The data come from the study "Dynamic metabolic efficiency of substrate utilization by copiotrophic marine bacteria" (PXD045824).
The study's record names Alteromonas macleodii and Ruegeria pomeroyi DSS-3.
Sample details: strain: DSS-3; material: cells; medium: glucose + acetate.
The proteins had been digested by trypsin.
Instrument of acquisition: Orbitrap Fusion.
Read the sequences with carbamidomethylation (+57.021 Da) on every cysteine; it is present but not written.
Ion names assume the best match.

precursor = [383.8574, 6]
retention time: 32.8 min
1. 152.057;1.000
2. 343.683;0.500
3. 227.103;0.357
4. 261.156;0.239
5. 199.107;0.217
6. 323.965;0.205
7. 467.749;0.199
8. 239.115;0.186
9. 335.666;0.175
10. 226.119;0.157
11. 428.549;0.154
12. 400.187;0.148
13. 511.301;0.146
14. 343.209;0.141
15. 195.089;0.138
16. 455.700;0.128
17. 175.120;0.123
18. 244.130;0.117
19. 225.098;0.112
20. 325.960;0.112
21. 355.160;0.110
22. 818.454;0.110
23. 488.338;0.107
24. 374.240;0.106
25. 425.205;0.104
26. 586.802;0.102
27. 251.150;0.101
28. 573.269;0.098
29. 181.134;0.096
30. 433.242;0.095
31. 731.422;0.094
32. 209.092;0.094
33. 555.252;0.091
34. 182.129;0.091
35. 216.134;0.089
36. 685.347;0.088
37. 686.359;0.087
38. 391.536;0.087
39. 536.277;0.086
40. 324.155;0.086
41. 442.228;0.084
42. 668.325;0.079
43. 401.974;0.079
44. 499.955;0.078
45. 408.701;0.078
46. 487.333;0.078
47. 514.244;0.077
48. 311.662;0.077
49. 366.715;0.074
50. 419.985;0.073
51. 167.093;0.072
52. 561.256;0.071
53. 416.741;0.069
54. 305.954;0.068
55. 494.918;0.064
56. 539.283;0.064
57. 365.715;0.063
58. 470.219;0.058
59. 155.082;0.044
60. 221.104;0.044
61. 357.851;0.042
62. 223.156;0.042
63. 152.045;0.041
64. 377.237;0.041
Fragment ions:
y2	261.156
y3	374.240
y4	511.301
y8++	467.749
y9++	536.277
y9+++	357.851
y10++	586.802
y10+++	391.536
b5	573.269
b6++	335.666
b7++	400.187
y2-NH3	244.130
b8-NH3++	455.700
internal PEP	324.155
internal PEQ	355.160
internal SKPE	442.228
Top candidate: MSKPEPEQAQTHHNTAHLNK, probability 99%
Modified residues: none; Formula: C96H152N32O32S; Theoretical neutral mass: 2297.0971 Da; Precursor mass error: +1.6 ppm; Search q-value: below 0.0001; Source protein: ATPase, putative (SPO3089, Q5LNW4); Order not fixed by the main ion series: M1-E5, Q8-Q10, H13-A16, N19-K20